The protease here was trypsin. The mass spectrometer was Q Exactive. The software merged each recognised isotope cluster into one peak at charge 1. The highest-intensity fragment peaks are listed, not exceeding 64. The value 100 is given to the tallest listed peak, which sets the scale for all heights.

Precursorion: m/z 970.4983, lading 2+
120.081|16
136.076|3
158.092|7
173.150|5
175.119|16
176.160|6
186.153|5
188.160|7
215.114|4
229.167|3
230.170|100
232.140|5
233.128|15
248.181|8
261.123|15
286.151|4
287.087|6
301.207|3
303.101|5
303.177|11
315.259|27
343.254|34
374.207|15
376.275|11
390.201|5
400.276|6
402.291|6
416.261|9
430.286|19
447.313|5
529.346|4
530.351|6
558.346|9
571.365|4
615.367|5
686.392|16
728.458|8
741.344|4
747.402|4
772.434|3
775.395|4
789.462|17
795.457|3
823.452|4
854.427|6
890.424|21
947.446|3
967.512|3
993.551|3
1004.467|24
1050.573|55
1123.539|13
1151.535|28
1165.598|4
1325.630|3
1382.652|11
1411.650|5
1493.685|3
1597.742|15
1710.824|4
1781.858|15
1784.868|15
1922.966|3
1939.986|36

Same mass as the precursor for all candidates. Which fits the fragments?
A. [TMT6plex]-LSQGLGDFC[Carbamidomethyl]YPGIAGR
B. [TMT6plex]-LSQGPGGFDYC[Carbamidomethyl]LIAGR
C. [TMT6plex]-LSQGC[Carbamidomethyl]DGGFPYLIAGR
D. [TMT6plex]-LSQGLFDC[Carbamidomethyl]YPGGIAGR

C, [TMT6plex]-LSQGC[Carbamidomethyl]DGGFPYLIAGR. The b and y ion matches total 12 for A, 13 for B, 22 for C and 12 for D.

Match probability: 0.99
Peaks accounted for: y1 (175.119) | y2 (232.140) | y3 (303.177) | y4 (416.261) | y5 (529.346) | y7 (789.462) | y9 (993.551) | y10 (1050.573) | y11 (1165.598) | y12 (1325.630) | y13 (1382.652) | y15 (1597.742) | b1 (343.254) | b2 (430.286) | b3 (558.346) | b4 (615.367) | b5 (775.395) | b6 (890.424) | b7 (947.446) | b8 (1004.467) | b9 (1151.535) | b11 (1411.650) | y1-NH3 (158.092) | y2-NH3 (215.114) | y3-NH3 (286.151) | y7-NH3 (772.434) | y14-NH3 (1493.685) | a1 (315.259) | a2 (402.291) | a3 (530.351) | a5 (747.402) | a9 (1123.539) | precursor (1939.986) | int(PY-CO) (233.128) | int(PY) (261.123) | int(PYL) (374.207) | imm. F (120.081) | imm. Y (136.076) | tag ion (230.170)